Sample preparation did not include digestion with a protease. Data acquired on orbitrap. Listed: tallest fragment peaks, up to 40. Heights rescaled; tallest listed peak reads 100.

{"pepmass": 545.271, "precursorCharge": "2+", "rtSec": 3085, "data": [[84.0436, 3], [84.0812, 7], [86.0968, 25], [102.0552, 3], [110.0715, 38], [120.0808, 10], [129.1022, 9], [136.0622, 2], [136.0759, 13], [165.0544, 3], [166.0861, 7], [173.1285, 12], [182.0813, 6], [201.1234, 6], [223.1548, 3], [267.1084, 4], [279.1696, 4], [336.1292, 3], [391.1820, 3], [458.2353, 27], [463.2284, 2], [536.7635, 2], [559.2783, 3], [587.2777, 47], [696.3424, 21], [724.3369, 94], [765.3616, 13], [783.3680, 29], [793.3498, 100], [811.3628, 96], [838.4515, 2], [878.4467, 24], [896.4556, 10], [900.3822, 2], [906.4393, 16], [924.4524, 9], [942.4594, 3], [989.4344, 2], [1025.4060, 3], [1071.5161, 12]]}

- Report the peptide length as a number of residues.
  Residues: 9.

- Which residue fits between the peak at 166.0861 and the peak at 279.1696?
  Gap: 113.0835 | Match: leucine or isoleucine (L/I) | Residue mass: 113.0841

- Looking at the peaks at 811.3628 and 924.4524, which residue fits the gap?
  The gap equals 113.0896 and corresponds to leucine or isoleucine (L/I), which has a residue mass of 113.0841.

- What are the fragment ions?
  - 166.0861: y1
- 279.1696: y2
- 458.2353: b4
- 587.2777: b5
- 724.3369: b6
- 811.3628: b7
- 924.4524: b8
- 906.4393: b8-H2O
- 696.3424: a6
- 783.3680: a7
- 896.4556: a8
- 173.1285: int SL-CO
- 201.1234: int SL
- 267.1084: int EH
- 84.0436: immonium E-H2O
- 86.0968: immonium L/I
- 102.0552: immonium E
- 110.0715: immonium H
- 120.0808: immonium F

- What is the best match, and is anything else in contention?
  RVSDEHSLF
Confidence: confident
Other contenders: -

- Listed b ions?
  b4, b5, b6, b7 and b8.

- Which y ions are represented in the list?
  y1 and y2.

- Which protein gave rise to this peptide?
  Phosphoinositide 3-kinase regulatory subunit 4 (PIK3R4, Q99570), residues 1000 to 1008.